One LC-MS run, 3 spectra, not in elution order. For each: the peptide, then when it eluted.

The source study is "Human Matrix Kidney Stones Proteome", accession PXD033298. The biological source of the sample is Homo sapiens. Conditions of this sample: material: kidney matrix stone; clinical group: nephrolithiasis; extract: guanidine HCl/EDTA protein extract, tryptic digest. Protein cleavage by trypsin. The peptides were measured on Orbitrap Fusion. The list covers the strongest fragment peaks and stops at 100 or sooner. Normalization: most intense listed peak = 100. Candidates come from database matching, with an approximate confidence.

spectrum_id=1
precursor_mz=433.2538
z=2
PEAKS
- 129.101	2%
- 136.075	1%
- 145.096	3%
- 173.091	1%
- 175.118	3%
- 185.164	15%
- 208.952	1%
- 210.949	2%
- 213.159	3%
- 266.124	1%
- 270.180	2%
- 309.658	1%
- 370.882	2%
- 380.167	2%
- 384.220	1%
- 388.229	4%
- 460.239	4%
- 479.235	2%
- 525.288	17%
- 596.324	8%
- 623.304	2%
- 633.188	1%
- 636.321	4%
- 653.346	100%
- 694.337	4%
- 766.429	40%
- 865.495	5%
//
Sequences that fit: {"VLGAHNVR": 0.99}
Assignments: 175.118 -> y1; 388.229 -> y3; 525.288 -> y4; 596.324 -> y5; 653.346 -> y6; 766.429 -> y7; 213.159 -> b2; 270.180 -> b3; 636.321 -> y6-17; 185.164 -> a2; 865.495 -> prec; 266.124 -> internal GAH; 380.167 -> internal GAHN
Recorded at 16.8 min

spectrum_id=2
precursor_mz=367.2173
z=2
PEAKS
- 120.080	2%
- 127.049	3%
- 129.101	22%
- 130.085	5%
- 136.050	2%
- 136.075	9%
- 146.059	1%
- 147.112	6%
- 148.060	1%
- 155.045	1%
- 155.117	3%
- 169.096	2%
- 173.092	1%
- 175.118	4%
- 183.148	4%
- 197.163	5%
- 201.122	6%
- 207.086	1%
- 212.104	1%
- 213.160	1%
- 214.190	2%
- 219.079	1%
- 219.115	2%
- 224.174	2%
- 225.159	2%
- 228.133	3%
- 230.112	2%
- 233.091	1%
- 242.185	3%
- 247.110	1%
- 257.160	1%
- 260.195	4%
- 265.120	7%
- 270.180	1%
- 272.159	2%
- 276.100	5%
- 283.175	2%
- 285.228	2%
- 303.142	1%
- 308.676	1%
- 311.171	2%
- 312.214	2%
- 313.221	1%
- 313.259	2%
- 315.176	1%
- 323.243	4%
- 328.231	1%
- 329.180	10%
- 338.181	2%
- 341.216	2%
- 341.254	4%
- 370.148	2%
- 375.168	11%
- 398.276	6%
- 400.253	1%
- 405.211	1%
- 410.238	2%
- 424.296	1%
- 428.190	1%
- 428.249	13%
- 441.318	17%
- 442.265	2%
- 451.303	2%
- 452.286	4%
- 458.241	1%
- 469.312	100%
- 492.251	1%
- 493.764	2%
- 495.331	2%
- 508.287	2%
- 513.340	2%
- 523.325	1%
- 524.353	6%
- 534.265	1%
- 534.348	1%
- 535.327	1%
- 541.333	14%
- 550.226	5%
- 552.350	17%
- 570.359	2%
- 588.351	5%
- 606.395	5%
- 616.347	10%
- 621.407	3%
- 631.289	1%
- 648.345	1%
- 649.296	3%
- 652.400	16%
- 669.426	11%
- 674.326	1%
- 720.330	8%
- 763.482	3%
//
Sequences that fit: {"KIVGAM[Oxidation]V": 0.95}
Assignments: 265.120 -> y2; 492.251 -> y5; 242.185 -> b2; 341.254 -> b3; 398.276 -> b4; 469.312 -> b5; 616.347 -> b6; 308.676 -> b6^2; 201.122 -> y2-64; 247.110 -> y2-18; 272.159 -> y3-64; 329.180 -> y4-64; 375.168 -> y4-18; 428.249 -> y5-64; 541.333 -> y6-64; 224.174 -> b2-18; 225.159 -> b2-17; 323.243 -> b3-18; 451.303 -> b5-18; 452.286 -> b5-17; 552.350 -> b6-64; 214.190 -> a2; 313.259 -> a3; 441.318 -> a5; 588.351 -> a6; 228.133 -> internal VGA; 270.180 -> internal IVG; 276.100 -> internal GAM[Oxidation]; 341.216 -> internal IVGA
Recorded at 24.8 min

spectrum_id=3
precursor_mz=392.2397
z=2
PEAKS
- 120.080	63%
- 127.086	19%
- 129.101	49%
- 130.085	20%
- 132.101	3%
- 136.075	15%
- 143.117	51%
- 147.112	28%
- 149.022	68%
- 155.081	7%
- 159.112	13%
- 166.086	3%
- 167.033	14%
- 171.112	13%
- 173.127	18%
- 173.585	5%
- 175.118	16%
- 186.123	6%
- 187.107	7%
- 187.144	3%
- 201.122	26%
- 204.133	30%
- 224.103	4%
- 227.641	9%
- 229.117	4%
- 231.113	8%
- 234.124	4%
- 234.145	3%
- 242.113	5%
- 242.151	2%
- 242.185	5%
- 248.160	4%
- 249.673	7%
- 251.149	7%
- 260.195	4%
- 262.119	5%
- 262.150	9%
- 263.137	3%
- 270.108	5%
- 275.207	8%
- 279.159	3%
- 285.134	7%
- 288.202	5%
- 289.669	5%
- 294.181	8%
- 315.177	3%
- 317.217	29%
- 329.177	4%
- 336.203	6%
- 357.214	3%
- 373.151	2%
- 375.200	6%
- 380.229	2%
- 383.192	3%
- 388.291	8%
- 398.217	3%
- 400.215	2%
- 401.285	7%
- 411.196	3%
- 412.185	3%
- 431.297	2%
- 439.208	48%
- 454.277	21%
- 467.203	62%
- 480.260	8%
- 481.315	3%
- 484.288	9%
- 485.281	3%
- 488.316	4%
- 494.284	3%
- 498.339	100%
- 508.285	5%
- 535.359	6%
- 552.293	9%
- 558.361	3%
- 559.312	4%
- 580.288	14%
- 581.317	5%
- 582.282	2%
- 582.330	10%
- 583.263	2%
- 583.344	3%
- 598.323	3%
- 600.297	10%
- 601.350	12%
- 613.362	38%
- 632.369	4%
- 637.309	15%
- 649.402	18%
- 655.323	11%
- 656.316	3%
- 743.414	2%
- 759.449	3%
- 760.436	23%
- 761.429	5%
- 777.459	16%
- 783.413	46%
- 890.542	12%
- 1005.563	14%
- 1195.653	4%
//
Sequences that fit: {"GIDPILR": 0.95}
Assignments: 175.118 -> y1; 288.202 -> y2; 401.285 -> y3; 498.339 -> y4; 249.673 -> y4^2; 613.362 -> y5; 171.112 -> b2; 383.192 -> b4; 481.315 -> y4-17; 143.117 -> a2
Recorded at 37.9 min